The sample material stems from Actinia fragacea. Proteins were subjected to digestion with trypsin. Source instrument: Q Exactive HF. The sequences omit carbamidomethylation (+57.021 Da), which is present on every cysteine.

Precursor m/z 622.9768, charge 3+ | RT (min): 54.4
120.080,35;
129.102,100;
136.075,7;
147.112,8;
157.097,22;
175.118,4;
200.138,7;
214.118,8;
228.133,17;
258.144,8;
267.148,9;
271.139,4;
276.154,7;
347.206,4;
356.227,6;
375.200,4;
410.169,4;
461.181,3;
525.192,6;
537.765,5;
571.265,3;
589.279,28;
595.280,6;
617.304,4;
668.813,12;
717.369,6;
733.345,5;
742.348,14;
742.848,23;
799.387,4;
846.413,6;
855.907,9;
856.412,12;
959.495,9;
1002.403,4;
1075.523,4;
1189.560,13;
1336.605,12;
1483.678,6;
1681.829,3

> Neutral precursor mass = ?
First m/z − 1.00728, then × 3: 1865.909 Da.

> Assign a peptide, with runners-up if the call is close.
GVGGIFFDDLEKPSEEK
Est. probability: 0.99

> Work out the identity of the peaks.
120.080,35 F immonium;
129.102,100 a2;
136.075,7 n/a;
147.112,8 y1;
157.097,22 b2;
175.118,4 n/a;
200.138,7 n/a;
214.118,8 b3;
228.133,17 int(GGI);
258.144,8 y2-H2O;
267.148,9 n/a;
271.139,4 b4;
276.154,7 y2;
347.206,4 n/a;
356.227,6 n/a;
375.200,4 int(GGIF);
410.169,4 int(FFD);
461.181,3 n/a;
525.192,6 int(FFDD);
537.765,5 y9++;
571.265,3 y5-H2O;
589.279,28 y5;
595.280,6 y10++;
617.304,4 p-NH3+++;
668.813,12 y11++;
717.369,6 y6;
733.345,5 y12-H2O++;
742.348,14 y12++;
742.848,23 y12++ 13C;
799.387,4 n/a;
846.413,6 y7;
855.907,9 y15++;
856.412,12 y15++ 13C;
959.495,9 y8;
1002.403,4 n/a;
1075.523,4 n/a;
1189.560,13 y10;
1336.605,12 y11;
1483.678,6 y12;
1681.829,3 n/a

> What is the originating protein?
coproporphyrinogen oxidase (LOC116291989, A0A6P8HGW6, Actinia tenebrosa), residues 250 to 266.